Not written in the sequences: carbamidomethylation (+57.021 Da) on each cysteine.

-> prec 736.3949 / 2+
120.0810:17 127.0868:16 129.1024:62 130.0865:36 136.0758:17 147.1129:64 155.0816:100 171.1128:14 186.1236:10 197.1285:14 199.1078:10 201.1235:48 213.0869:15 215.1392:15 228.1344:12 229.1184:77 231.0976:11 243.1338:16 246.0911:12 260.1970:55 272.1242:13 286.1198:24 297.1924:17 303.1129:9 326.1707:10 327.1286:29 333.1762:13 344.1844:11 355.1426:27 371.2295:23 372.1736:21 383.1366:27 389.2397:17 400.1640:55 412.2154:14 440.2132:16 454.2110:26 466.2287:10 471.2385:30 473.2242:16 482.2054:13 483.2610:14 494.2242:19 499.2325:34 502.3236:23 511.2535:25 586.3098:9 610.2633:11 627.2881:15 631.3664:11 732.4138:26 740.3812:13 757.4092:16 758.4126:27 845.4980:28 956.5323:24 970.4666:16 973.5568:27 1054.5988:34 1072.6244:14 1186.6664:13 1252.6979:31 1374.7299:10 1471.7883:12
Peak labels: 147.1129 (y1 +K); 260.1970 (y2 +I); 389.2397 (y3 +E); 502.3236 (y4 +I); 631.3664 (y5 +E); 732.4138 (y6 +T); 845.4980 (y7 +L); 973.5568 (y8 +Q); 1072.6244 (y9 +V); 1186.6664 (y10 +N); 1374.7299 (y12 +GM); 155.0816 (b2 +PG); 286.1198 (b3 +M); 400.1640 (b4 +N); 499.2325 (b5 +V); 627.2881 (b6 +Q); 740.3812 (b7 +L); 970.4666 (b9 +TE); 129.1024 (y1-H2O); 130.0865 (y1-NH3); 371.2295 (y3-H2O); 956.5323 (y8-NH3); 383.1366 (b4-NH3); 482.2054 (b5-NH3); 610.2633 (b6-NH3); 127.0868 (a2); 471.2385 (a5); 1471.7883 (parent); 197.1285 (internal LT-H2O); 213.0869 (internal TE-H2O); 215.1392 (internal LT); 228.1344 (internal VQ); 231.0976 (internal TE); 243.1338 (internal EI); 246.0911 (internal MN); 303.1129 (internal GMN); 326.1707 (internal LTE-H2O); 344.1844 (internal LTE); 372.1736 (internal EIE); 473.2242 (internal TEIE)
Proposed peptide: PGMNVQLTEIEIK, 0.99
Modifications: none
Elemental formula: C64H110N16O21S
Precursor mass error: +0.0 ppm
Bond coverage: 12 of 12
Precursor neutral mass: 1470.775 Da

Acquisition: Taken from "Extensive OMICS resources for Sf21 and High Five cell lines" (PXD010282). The study's record names Spodoptera frugiperda and Trichoplusia ni. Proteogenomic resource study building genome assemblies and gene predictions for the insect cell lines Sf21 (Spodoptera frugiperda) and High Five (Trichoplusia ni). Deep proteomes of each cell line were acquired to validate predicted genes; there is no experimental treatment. Experimental condition: strain: Sf21; material: cells; extract: tryptic peptides, high pH reversed-phase prefractionated; method: MaxQuant Andromeda peak list, HCD FTMS. Protease: trypsin. Charge deconvolution was applied to those fragments whose charge was readable.